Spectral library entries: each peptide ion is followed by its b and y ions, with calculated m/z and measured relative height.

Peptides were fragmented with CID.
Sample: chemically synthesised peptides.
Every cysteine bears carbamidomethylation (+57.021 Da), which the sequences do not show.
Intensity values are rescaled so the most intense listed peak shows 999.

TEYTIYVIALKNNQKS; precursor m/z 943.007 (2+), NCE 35
m/z 902.5054 intensiteit 999 [y8]; m/z 1015.5895 intensiteit 966 [y9]; m/z 1277.7212 intensiteit 937 [y11]
m/z 718.3842 intensiteit 659 [y6]; m/z 590.2892 intensiteit 590 [y5]; m/z 831.4683 intensiteit 587 [y7]
m/z 1114.6578 intensiteit 569 [y10]; m/z 827.9618 intensiteit 441 [y14^2]; m/z 1054.5455 intensiteit 231 [b9]
m/z 870.4244 intensiteit 225 [b7]; m/z 1651.8690 intensiteit 202 [b14]; m/z 771.3560 intensiteit 171 [b6]
m/z 1167.6296 intensiteit 165 [b10]; m/z 1390.8053 intensiteit 127 [y12]; m/z 608.2926 intensiteit 115 [b5]
m/z 983.5084 intensiteit 109 [b8]; m/z 1409.7675 intensiteit 109 [b12]; m/z 826.4381 intensiteit 106 [b14^2]
m/z 890.4856 intensiteit 104 [b15^2]; m/z 495.2086 intensiteit 102 [b4]; m/z 746.4301 intensiteit 94 [y13^2]
m/z 639.3643 intensiteit 92 [y11^2]; m/z 1523.8104 intensiteit 84 [b13]; m/z 476.2463 intensiteit 65 [y4]
m/z 394.1609 intensiteit 54 [b3]; m/z 892.4831 intensiteit 54 [y15^2]; m/z 1491.8529 intensiteit 46 [y13]
m/z 1654.9163 intensiteit 41 [y14]; m/z 705.3874 intensiteit 39 [b12^2]; m/z 508.2984 intensiteit 30 [y9^2]
m/z 648.3659 intensiteit 27 [b11^2]; m/z 762.4089 intensiteit 26 [b13^2]; m/z 1295.7246 intensiteit 21 [b11]
m/z 362.2034 intensiteit 5 [y3]

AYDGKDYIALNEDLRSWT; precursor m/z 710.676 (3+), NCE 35
m/z 1005.9814 intensiteit 999 [b17^2]; m/z 869.4258 intensiteit 699 [b15^2]; m/z 912.9418 intensiteit 480 [b16^2]
m/z 662.3621 intensiteit 313 [y5]; m/z 997.4625 intensiteit 261 [b9]; m/z 948.4603 intensiteit 231 [y16^2]
m/z 677.3197 intensiteit 202 [b12^2]; m/z 777.3890 intensiteit 132 [y6]; m/z 791.3752 intensiteit 123 [b14^2]
m/z 549.2780 intensiteit 112 [y4]; m/z 555.7769 intensiteit 112 [b10^2]; m/z 734.8332 intensiteit 92 [b13^2]
m/z 906.4316 intensiteit 88 [y7]; m/z 612.7984 intensiteit 83 [b11^2]; m/z 1020.4745 intensiteit 77 [y8]
m/z 567.2829 intensiteit 60 [y9^2]; m/z 659.3435 intensiteit 57 [y11^2]; m/z 926.4254 intensiteit 53 [b8]
m/z 1110.5466 intensiteit 48 [b10]; m/z 510.7409 intensiteit 44 [y8^2]; m/z 499.2349 intensiteit 44 [b9^2]
m/z 650.2780 intensiteit 39 [b6]; m/z 393.1768 intensiteit 37 [y3]; m/z 235.1077 intensiteit 23 [b2]
m/z 350.1347 intensiteit 22 [b3]; m/z 890.9468 intensiteit 20 [y15^2]; m/z 306.1448 intensiteit 18 [y2]
m/z 813.3414 intensiteit 17 [b7]; m/z 1204.5957 intensiteit 12 [y10]; m/z 862.4361 intensiteit 12 [y14^2]
m/z 1133.5586 intensiteit 10 [y9]; m/z 535.2511 intensiteit 10 [b5]; m/z 1224.5895 intensiteit 7 [b11]
m/z 407.1561 intensiteit 6 [b4]; m/z 407.1743 intensiteit 6 [b7^2]; m/z 453.7194 intensiteit 6 [y7^2]
m/z 798.3887 intensiteit 5 [y13^2]; m/z 275.1426 intensiteit 5 [y4^2]; m/z 1468.6591 intensiteit 4 [b13]
m/z 1029.9919 intensiteit 4 [y17^2]; m/z 389.1981 intensiteit 2 [y6^2]; m/z 1480.7430 intensiteit 1 [y12]
m/z 1581.7432 intensiteit 1 [b14]; m/z 1353.6321 intensiteit 1 [b12]; m/z 268.1292 intensiteit 1 [b5^2]

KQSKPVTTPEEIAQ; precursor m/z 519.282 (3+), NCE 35
m/z 705.3854 intensiteit 999 [b13^2]; m/z 669.8668 intensiteit 419 [b12^2]; m/z 613.3248 intensiteit 102 [b11^2]
m/z 218.1135 intensiteit 73 [y2]; m/z 147.0764 intensiteit 14 [y1]; m/z 331.1976 intensiteit 11 [y3]
m/z 548.8035 intensiteit 10 [b10^2]; m/z 714.3724 intensiteit 10 [y13^2]; m/z 435.7558 intensiteit 7 [b8^2]
m/z 686.3356 intensiteit 5 [y6]; m/z 472.2878 intensiteit 4 [b4]; m/z 569.3406 intensiteit 3 [b5]
m/z 460.2402 intensiteit 2 [y4]; m/z 344.1928 intensiteit 2 [b3]; m/z 870.5043 intensiteit 1 [b8]
m/z 668.4090 intensiteit 1 [b6]; m/z 787.3832 intensiteit 1 [y7]; m/z 385.2320 intensiteit 1 [b7^2]
m/z 334.7081 intensiteit 1 [b6^2]; m/z 257.1608 intensiteit 1 [b2]; m/z 589.2828 intensiteit 1 [y5]
m/z 1084.5521 intensiteit 1 [y10]; m/z 285.1739 intensiteit 1 [b5^2]; m/z 888.4309 intensiteit 1 [y8]
m/z 1225.6423 intensiteit 1 [b11]

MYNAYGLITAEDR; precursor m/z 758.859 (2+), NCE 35
m/z 874.4629 intensiteit 999 [y8]; m/z 591.2733 intensiteit 603 [y5]; m/z 1037.5262 intensiteit 595 [y9]
m/z 704.3574 intensiteit 484 [y6]; m/z 643.2545 intensiteit 231 [b5]; m/z 490.2256 intensiteit 218 [y4]
m/z 1222.6062 intensiteit 200 [y11]; m/z 480.1911 intensiteit 189 [b4]; m/z 926.4440 intensiteit 177 [b8]
m/z 1108.5634 intensiteit 169 [y10]; m/z 817.4414 intensiteit 153 [y7]; m/z 409.1540 intensiteit 110 [b3]
m/z 409.2243 intensiteit 110 [y7^2]; m/z 813.3600 intensiteit 109 [b7]; m/z 1027.4917 intensiteit 106 [b9]
m/z 419.1885 intensiteit 92 [y3]; m/z 290.1459 intensiteit 58 [y2]; m/z 295.1111 intensiteit 50 [b2]
m/z 1098.5288 intensiteit 45 [b10]; m/z 611.8068 intensiteit 42 [y11^2]; m/z 1227.5714 intensiteit 41 [b11]
m/z 700.2759 intensiteit 41 [b6]; m/z 693.3384 intensiteit 33 [y12^2]; m/z 519.2667 intensiteit 15 [y9^2]
m/z 1342.5984 intensiteit 15 [b12]; m/z 1385.6696 intensiteit 12 [y12]; m/z 554.7853 intensiteit 3 [y10^2]

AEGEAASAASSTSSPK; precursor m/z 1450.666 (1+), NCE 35
m/z 1250.5859 intensiteit 999 [y14]; m/z 1064.5219 intensiteit 468 [y12]; m/z 764.3785 intensiteit 379 [y8]
m/z 922.4476 intensiteit 349 [y10]; m/z 693.3414 intensiteit 337 [y7]; m/z 993.4847 intensiteit 255 [y11]
m/z 835.4156 intensiteit 241 [y9]; m/z 606.3093 intensiteit 145 [y6]; m/z 758.3315 intensiteit 111 [b9]
m/z 687.2944 intensiteit 97 [b8]; m/z 1379.6285 intensiteit 79 [y15]; m/z 845.3635 intensiteit 73 [b10]
m/z 519.2773 intensiteit 64 [y5]; m/z 1193.5645 intensiteit 62 [y13]; m/z 1207.5073 intensiteit 60 [b14]
m/z 932.3956 intensiteit 31 [b11]; m/z 616.2573 intensiteit 16 [b7]; m/z 1033.4432 intensiteit 12 [b12]

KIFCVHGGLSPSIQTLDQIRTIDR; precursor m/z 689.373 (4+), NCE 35
m/z 828.4574 intensiteit 999 [y14^2]; m/z 985.5369 intensiteit 546 [y18^2]; m/z 871.9734 intensiteit 453 [y15^2]
m/z 552.6407 intensiteit 388 [y14^3]; m/z 779.9310 intensiteit 221 [y13^2]; m/z 736.4150 intensiteit 200 [y12^2]
m/z 703.0467 intensiteit 174 [y19^3]; m/z 860.7916 intensiteit 163 [b23^3]; m/z 957.0262 intensiteit 145 [y17^2]
m/z 550.2895 intensiteit 130 [b10^2]; m/z 451.2643 intensiteit 129 [y7^2]; m/z 679.8730 intensiteit 127 [y11^2]
m/z 506.7735 intensiteit 123 [b9^2]; m/z 615.8437 intensiteit 117 [y10^2]; m/z 869.9691 intensiteit 116 [b16^2]
m/z 1054.0664 intensiteit 100 [y19^2]; m/z 657.3604 intensiteit 100 [y18^3]; m/z 928.5154 intensiteit 97 [y16^2]
m/z 1099.5717 intensiteit 95 [b10]; m/z 581.6514 intensiteit 86 [y15^3]; m/z 785.4127 intensiteit 80 [b6]
m/z 648.3538 intensiteit 67 [b5]; m/z 450.2314 intensiteit 66 [b8^2]; m/z 927.4825 intensiteit 62 [b17^2]
m/z 393.2100 intensiteit 61 [b6^2]; m/z 542.6205 intensiteit 57 [b15^3]; m/z 565.3198 intensiteit 51 [y9^2]
m/z 642.3319 intensiteit 51 [b12^2]; m/z 1012.5397 intensiteit 49 [b9]; m/z 762.9032 intensiteit 45 [b14^2]
m/z 813.4271 intensiteit 45 [b15^2]; m/z 842.4341 intensiteit 44 [b7]; m/z 784.7546 intensiteit 43 [b21^3]
m/z 661.3436 intensiteit 38 [b18^3]; m/z 901.5214 intensiteit 36 [y7]; m/z 421.7207 intensiteit 36 [b7^2]
m/z 508.7778 intensiteit 35 [y8^2]; m/z 508.9379 intensiteit 35 [b14^3]; m/z 598.8159 intensiteit 31 [b11^2]
m/z 660.3787 intensiteit 30 [y5]; m/z 751.0720 intensiteit 26 [b20^3]; m/z 1103.6006 intensiteit 24 [y20^2]
m/z 618.6575 intensiteit 22 [b17^3]; m/z 899.4556 intensiteit 21 [b8]; m/z 698.8739 intensiteit 21 [b13^2]
m/z 638.3532 intensiteit 19 [y17^3]; m/z 991.5118 intensiteit 19 [b18^2]; m/z 773.4628 intensiteit 17 [y6]
m/z 549.2853 intensiteit 16 [b4]; m/z 822.4493 intensiteit 16 [b22^3]; m/z 504.2776 intensiteit 16 [y4]
m/z 242.1863 intensiteit 13 [b2]; m/z 580.3151 intensiteit 13 [b16^3]; m/z 619.3461 intensiteit 12 [y16^3]
m/z 330.6930 intensiteit 12 [y5^2]; m/z 1048.0538 intensiteit 11 [b19^2]; m/z 520.2898 intensiteit 10 [y13^3]
m/z 491.2791 intensiteit 10 [y12^3]; m/z 403.2299 intensiteit 9 [y3]; m/z 339.5210 intensiteit 7 [y8^3]
m/z 399.5464 intensiteit 7 [b11^3]; m/z 387.2350 intensiteit 7 [y6^2]; m/z 466.2517 intensiteit 6 [b13^3]
m/z 389.2547 intensiteit 6 [b3]; m/z 367.1954 intensiteit 6 [b10^3]; m/z 1016.5483 intensiteit 5 [y8]
m/z 290.1459 intensiteit 4 [y2]; m/z 1283.6565 intensiteit 4 [b12]; m/z 338.1848 intensiteit 4 [b9^3]
m/z 1183.6158 intensiteit 4 [y21^2]; m/z 377.2156 intensiteit 4 [y9^3]; m/z 220.7978 intensiteit 3 [y5^3]
m/z 1126.1044 intensiteit 3 [b20^2]; m/z 1129.6324 intensiteit 3 [y9]; m/z 1738.9309 intensiteit 3 [b16]
m/z 258.4925 intensiteit 3 [y6^3]; m/z 1176.6283 intensiteit 3 [b21^2]; m/z 301.1786 intensiteit 3 [y7^3]
m/z 1396.7406 intensiteit 2 [b13]; m/z 281.4829 intensiteit 2 [b7^3]; m/z 300.4901 intensiteit 2 [b8^3]
m/z 1233.1703 intensiteit 1 [b22^2]; m/z 1230.6801 intensiteit 1 [y10]; m/z 1257.1501 intensiteit 1 [y22^2]
m/z 1196.6245 intensiteit 1 [b11]; m/z 202.1186 intensiteit 1 [y3^2]; m/z 275.1463 intensiteit 1 [b4^2]
m/z 1655.9075 intensiteit 1 [y14]; m/z 195.1310 intensiteit 1 [b3^2]; m/z 1524.7992 intensiteit 1 [b14]
m/z 1471.8228 intensiteit 1 [y12]

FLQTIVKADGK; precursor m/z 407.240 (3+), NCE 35
m/z 480.2797 intensiteit 999 [y9^2]; m/z 536.8217 intensiteit 203 [y10^2]; m/z 508.7924 intensiteit 183 [b9^2]
m/z 261.1598 intensiteit 144 [b2]; m/z 537.3031 intensiteit 143 [b10^2]; m/z 204.1343 intensiteit 133 [y2]
m/z 416.2504 intensiteit 51 [y8^2]; m/z 389.2183 intensiteit 23 [b3]; m/z 617.3617 intensiteit 21 [y6]
m/z 390.1983 intensiteit 20 [y4]; m/z 518.2933 intensiteit 19 [y5]; m/z 603.3501 intensiteit 10 [b5]
m/z 730.4457 intensiteit 10 [y7]; m/z 259.6503 intensiteit 10 [y5^2]; m/z 490.2660 intensiteit 9 [b4]
m/z 309.1845 intensiteit 9 [y6^2]; m/z 702.4185 intensiteit 9 [b6]; m/z 365.7265 intensiteit 7 [y7^2]
m/z 831.4935 intensiteit 7 [y8]; m/z 415.7604 intensiteit 4 [b7^2]; m/z 147.1128 intensiteit 4 [y1]
m/z 451.2789 intensiteit 3 [b8^2]; m/z 319.1612 intensiteit 3 [y3]; m/z 830.5134 intensiteit 1 [b7]
m/z 901.5505 intensiteit 1 [b8]; m/z 160.0842 intensiteit 1 [y3^2]

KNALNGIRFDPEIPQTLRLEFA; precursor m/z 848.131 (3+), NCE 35
m/z 565.3093 intensiteit 999 [b10^2]; m/z 1074.5942 intensiteit 922 [y9]; m/z 1413.7737 intensiteit 814 [y12]
m/z 734.8990 intensiteit 750 [b13^2]; m/z 1207.6450 intensiteit 738 [y21^2]; m/z 1001.5414 intensiteit 368 [y17^2]
m/z 1150.6235 intensiteit 269 [y20^2]; m/z 678.3569 intensiteit 256 [b12^2]; m/z 1129.6113 intensiteit 254 [b10]
m/z 1058.5629 intensiteit 227 [y18^2]; m/z 707.3904 intensiteit 207 [y12^2]; m/z 537.8007 intensiteit 198 [y9^2]
m/z 1153.6344 intensiteit 169 [b20^2]; m/z 1468.7906 intensiteit 149 [b13]; m/z 748.4352 intensiteit 97 [y6]
m/z 1115.1050 intensiteit 87 [y19^2]; m/z 1187.6783 intensiteit 86 [y10]; m/z 977.5414 intensiteit 76 [y8]
m/z 838.4381 intensiteit 67 [y14^2]; m/z 1032.5710 intensiteit 56 [b18^2]; m/z 635.3511 intensiteit 50 [y5]
m/z 783.4254 intensiteit 49 [b14^2]; m/z 594.3428 intensiteit 42 [y10^2]; m/z 711.4148 intensiteit 41 [b7]
m/z 1355.7067 intensiteit 40 [b12]; m/z 916.4887 intensiteit 38 [y15^2]; m/z 954.5205 intensiteit 28 [b17^2]
m/z 1014.5844 intensiteit 25 [b9]; m/z 973.0307 intensiteit 24 [y16^2]; m/z 1226.6641 intensiteit 23 [b11]
m/z 479.2500 intensiteit 22 [y4]; m/z 897.9785 intensiteit 22 [b16^2]; m/z 427.2664 intensiteit 22 [b4]
m/z 849.4828 intensiteit 21 [y7]; m/z 434.2616 intensiteit 21 [b8^2]; m/z 1089.1132 intensiteit 20 [b19^2]
m/z 598.3307 intensiteit 19 [b6]; m/z 541.3093 intensiteit 17 [b5]; m/z 867.5159 intensiteit 16 [b8]
m/z 356.2110 intensiteit 12 [b7^2]; m/z 489.2744 intensiteit 11 [y8^2]; m/z 314.1823 intensiteit 10 [b3]
m/z 425.2451 intensiteit 9 [y7^2]; m/z 1316.7208 intensiteit 8 [y11]; m/z 243.1452 intensiteit 6 [b2]
m/z 366.1660 intensiteit 6 [y3]; m/z 1675.8690 intensiteit 4 [y14]; m/z 1528.8005 intensiteit 3 [y13]
m/z 271.1583 intensiteit 2 [b5^2]; m/z 237.1234 intensiteit 1 [y2]; m/z 318.1792 intensiteit 1 [y5^2]
m/z 1794.9497 intensiteit 1 [b16]